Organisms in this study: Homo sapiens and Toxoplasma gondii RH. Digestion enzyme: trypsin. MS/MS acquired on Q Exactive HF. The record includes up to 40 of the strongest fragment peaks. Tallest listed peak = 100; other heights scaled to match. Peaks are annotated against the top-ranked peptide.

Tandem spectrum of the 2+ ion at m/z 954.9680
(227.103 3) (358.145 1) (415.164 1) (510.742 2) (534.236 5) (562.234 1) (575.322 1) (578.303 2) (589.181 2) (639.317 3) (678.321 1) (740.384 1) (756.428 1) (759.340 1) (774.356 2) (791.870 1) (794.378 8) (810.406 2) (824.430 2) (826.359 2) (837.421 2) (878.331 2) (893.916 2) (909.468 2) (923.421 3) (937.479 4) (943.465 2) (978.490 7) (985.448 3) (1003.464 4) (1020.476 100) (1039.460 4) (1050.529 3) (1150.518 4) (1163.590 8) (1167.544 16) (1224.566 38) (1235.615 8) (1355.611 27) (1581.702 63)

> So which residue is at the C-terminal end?
That is arginine (R).

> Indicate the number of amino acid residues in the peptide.
Length: 16 residues.

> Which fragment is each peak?
y4+ (578.303), y6+ +SE (794.378), y7+ +E (923.421), y8+ +P (1020.476), y8++ (510.742), y9+ +F (1167.544), y10+ +G (1224.566), y11+ +M (1355.611), y13+ +PE (1581.702), y9-NH3+ (1150.518), PE internal (227.103), PEM internal (358.145), PEMG internal (415.164), PEMGF internal (562.234)

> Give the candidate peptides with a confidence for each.
LTIPEMGFPESEQQFR [99%]

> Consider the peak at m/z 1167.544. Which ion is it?
Ion y9+ is the peak at m/z 1167.544: the last 9 residues (FPESEQQFR), charge 1+.

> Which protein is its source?
SRS15A (BN1205_011408, V4Z307, Toxoplasma gondii), residues 307 to 322.